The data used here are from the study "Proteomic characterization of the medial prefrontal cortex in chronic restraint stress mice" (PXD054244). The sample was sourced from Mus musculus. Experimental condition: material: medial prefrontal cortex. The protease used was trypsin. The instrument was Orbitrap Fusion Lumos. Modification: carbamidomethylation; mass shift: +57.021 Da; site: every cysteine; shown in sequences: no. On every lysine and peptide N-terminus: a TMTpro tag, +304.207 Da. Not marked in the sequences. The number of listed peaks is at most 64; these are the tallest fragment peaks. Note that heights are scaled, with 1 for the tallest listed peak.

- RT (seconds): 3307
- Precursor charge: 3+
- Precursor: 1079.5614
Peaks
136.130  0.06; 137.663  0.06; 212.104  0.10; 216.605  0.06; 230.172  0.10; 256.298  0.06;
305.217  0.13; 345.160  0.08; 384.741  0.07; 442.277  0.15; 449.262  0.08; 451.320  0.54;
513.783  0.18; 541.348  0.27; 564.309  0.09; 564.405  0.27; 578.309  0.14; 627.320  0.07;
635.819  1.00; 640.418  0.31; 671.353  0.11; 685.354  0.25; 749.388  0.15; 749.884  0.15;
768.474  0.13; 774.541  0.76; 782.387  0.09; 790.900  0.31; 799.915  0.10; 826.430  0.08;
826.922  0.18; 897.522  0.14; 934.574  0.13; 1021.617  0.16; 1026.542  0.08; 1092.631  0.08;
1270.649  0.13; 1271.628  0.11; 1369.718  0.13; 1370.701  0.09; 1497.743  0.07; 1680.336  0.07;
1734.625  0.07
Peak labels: tag ion at 305.217 | internal ACL at 345.160 | b4(2+) at 384.741 | b1 at 442.277 | b5(2+) at 449.262 | y1 at 451.320 | b6(2+) at 513.783 | b2 at 541.348 | y2 at 564.405 | b7(2+) at 578.309 | b8(2+) at 635.819 | b3 at 640.418 | b9(2+) at 685.354 | b10(2+) at 749.388 | b10(2+) M+1 at 749.884 | b4 at 768.474 | y4 at 774.541 | b11-18(2+) at 790.900 | b11(2+) at 799.915 | b12-18(2+) at 826.430 | b12-17(2+) at 826.922 | b5 at 897.522 | y5 at 934.574 | y6 at 1021.617 | b6 at 1026.542 | y7 at 1092.631 | b8 at 1270.649 | b9 at 1369.718 | b10 at 1497.743
Best match: HVVQEEEDVQTAMACLASCPLLK
Assignment confidence: 99%
Modified residues: only the fixed ones | Elemental formula: C126[13C]14H232N32[15N]4O44S3 | Calculated monoisotopic mass: 3235.6536 Da | Bonds covered: 17 of 22 | Protein: Vacuolar protein sorting-associated protein 18 homolog (Vps18, Q8R307) | Order not fixed by the main ion series: A12-L16, P20-L21